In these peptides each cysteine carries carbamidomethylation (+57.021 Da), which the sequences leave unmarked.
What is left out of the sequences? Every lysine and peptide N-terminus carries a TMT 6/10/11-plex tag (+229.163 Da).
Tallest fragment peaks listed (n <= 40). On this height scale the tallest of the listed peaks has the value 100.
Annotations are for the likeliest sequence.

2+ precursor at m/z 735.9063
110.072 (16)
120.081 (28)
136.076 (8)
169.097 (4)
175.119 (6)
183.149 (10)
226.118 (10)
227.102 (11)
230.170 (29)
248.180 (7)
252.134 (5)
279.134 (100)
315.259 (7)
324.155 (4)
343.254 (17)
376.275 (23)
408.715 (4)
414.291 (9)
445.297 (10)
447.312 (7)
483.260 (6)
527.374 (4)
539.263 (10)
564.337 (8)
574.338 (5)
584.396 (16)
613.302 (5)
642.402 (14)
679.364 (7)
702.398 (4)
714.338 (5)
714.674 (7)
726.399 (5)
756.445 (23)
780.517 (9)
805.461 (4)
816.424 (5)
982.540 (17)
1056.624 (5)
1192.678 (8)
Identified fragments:
| m/z | ion |
|---|---|
| 279.13 | y2 +PY |
| 343.25 | b1 +I |
| 414.29 | b2 +A |
| 527.37 | b3 +L |
| 642.40 | b4 +D |
| 756.45 | b5 +N |
| 982.54 | b7 +PE |
| 1192.68 | b9 +PI |
| 315.26 | a1 |
| 227.10 | PE internal |
| 324.16 | PEP internal |
| 136.08 | imm. Y |
| 230.17 | intact tag |
Best hit: IALDNPEPIPY [confident, 99%]
Modifications: only the fixed ones; Theoretical neutral mass: 1469.7969 Da; Precursor error: +0.8 ppm; Share of listed intensity explained: 52%; Bond coverage: 7 of 10; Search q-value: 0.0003; Protein: DNA translocase FtsK (E8L03_03770, A0ABX6NES4); Position in protein: 660-670; Organism: Oceanidesulfovibrio marinus

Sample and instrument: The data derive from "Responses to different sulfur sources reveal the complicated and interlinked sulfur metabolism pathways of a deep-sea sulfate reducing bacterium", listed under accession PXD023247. The material is from Oceanidesulfovibrio marinus. Digestion: trypsin. The fragmentation method was HCD, and the measurements were made on Q Exactive Plus.